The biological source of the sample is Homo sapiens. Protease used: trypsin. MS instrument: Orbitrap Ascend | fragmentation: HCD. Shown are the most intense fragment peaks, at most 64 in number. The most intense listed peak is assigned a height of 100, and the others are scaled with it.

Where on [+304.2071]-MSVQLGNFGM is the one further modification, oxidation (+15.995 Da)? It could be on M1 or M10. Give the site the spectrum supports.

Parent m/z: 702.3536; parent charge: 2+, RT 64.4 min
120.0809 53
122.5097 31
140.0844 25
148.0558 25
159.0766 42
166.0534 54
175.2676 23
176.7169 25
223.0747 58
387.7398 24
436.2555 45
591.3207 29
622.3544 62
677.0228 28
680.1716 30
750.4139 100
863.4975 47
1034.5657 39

M10 is the site: [+304.2071]-MSVQLGNFGM[+15.9949]. M10, not M1, is consistent with y2 at 223.0747, b3 at 622.3544 and b4 at 750.4139.

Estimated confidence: 0.99
Fragment assignments:
Imm-F	120.0809
y2-CH4SO	159.0766
y1	166.0534
y2	223.0747
b1	436.2555
b3	622.3544
b4	750.4139
b5	863.4975
b7	1034.5657